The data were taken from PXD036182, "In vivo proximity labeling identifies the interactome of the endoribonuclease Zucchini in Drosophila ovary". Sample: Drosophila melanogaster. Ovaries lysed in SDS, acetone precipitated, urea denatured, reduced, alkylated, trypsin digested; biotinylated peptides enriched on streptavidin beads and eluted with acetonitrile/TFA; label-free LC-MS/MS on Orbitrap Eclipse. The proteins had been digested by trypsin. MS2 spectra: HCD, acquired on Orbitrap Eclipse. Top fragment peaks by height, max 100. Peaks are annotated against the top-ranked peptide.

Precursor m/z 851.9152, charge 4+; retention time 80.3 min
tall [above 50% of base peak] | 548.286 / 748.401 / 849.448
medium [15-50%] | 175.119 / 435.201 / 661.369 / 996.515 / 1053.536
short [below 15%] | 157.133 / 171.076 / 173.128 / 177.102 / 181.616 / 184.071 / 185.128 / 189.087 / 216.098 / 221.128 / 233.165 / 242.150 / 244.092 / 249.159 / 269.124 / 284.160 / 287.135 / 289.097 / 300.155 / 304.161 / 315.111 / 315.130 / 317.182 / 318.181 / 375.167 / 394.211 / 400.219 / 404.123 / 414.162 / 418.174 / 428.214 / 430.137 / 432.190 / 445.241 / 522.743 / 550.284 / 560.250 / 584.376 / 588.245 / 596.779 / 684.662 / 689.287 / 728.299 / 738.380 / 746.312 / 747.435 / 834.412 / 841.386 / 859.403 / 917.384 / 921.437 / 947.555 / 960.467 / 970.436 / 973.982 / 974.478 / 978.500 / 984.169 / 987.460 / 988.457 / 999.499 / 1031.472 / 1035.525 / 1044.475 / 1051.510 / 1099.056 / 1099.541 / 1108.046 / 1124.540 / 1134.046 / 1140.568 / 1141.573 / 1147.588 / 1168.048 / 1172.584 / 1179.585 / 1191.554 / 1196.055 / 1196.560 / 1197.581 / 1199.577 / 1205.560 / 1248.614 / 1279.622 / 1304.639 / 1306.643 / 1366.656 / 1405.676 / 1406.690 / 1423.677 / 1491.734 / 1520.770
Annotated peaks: 175.119 y1 +R | 304.161 y2 +E | 435.201 y3 +M | 548.286 y4 +L | 661.369 y5 +L | 748.401 y6 +S | 849.448 y7 +T | 996.515 y8 +F | 1053.536 y9 +G | 1140.568 y10 +S | 1197.581 y11 +G | 185.128 b2 +LA | 300.155 b3 +D | 428.214 b4 +Q | 588.245 b5 +C(+57.02) | 689.287 b6 +T | 746.312 b7 +G | 859.403 b8 +L | 987.460 b9 +Q | 1044.475 b10 +G | 1191.554 b11 +F | 1304.639 b12 +L | 287.135 y2-NH3 | 418.174 y3-NH3 | 978.500 y8-H2O | 1035.525 y9-H2O | 1179.585 y11-H2O | 728.299 b7-H2O | 841.386 b8-H2O | 970.436 b9-NH3 | 1168.048 b23-NH3++ | 1196.055 b24-H2O++ | 1196.560 b24-NH3++ | 157.133 a2 | 400.219 a4 | 560.250 a5 | 171.076 TS-H2O internal | 189.087 TS internal | 216.098 GGT internal | 242.150 LQ internal | 244.092 DQ internal | 289.097 QC(+57.02) internal | 315.130 ADQ internal | 318.181 GFL internal | 404.123 DQC(+57.02) internal | 432.190 C(+57.02)TGL internal | 988.457 b9 M+1 | 1141.573 y10 M+1
Suggested sequence: LADQC(+57.02)TGLQGFLIFHSFGGGTGSGFTSLLMER
How sure: almost certain, 99%
Other possibilities: -
Mods: carbamidomethylation on C5
Chemical formula: C151H230N40O46S2
Monoisotopic mass: 3403.6329 Da
Error: -0.4 ppm
Backbone bonds with an ion: 22 of 31
Neutral mass: 3403.632 Da
Order not shown by the fragments: L1-A2, I13-T21